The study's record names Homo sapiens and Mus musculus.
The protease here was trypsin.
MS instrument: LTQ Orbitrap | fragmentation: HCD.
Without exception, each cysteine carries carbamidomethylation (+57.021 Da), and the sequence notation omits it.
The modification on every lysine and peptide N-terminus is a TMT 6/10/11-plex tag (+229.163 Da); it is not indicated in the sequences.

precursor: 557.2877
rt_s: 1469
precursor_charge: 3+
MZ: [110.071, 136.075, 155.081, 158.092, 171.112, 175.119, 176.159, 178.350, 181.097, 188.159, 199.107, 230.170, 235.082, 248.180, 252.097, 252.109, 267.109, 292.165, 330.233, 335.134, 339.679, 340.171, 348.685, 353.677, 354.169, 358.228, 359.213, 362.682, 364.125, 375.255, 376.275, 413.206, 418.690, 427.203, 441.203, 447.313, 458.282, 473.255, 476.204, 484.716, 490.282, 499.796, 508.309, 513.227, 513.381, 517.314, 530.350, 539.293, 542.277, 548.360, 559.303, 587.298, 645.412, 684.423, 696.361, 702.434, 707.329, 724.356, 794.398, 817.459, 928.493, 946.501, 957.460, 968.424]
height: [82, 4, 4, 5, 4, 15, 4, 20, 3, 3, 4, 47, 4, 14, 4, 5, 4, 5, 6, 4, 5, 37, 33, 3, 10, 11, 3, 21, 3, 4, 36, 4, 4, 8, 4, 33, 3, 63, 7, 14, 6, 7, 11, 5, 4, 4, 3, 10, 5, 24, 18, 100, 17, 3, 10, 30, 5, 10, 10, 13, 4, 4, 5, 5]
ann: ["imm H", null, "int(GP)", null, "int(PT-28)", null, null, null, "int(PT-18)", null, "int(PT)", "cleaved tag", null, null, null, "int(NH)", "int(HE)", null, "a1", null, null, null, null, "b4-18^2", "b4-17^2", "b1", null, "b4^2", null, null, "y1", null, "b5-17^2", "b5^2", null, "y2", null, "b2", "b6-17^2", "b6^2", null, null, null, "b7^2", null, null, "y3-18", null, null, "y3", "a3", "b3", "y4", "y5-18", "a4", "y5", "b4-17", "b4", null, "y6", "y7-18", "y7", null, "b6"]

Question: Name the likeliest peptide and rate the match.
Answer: QDNHEDGPTAK (99%)

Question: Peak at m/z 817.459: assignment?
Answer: The ion y6 accounts for m/z 817.459: the last 6 residues (DGPTAK), charge 1+.

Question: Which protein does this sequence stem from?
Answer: X-ray repair cross-complementing protein 5 (XRCC5, P13010, Homo sapiens), residues 555 to 565.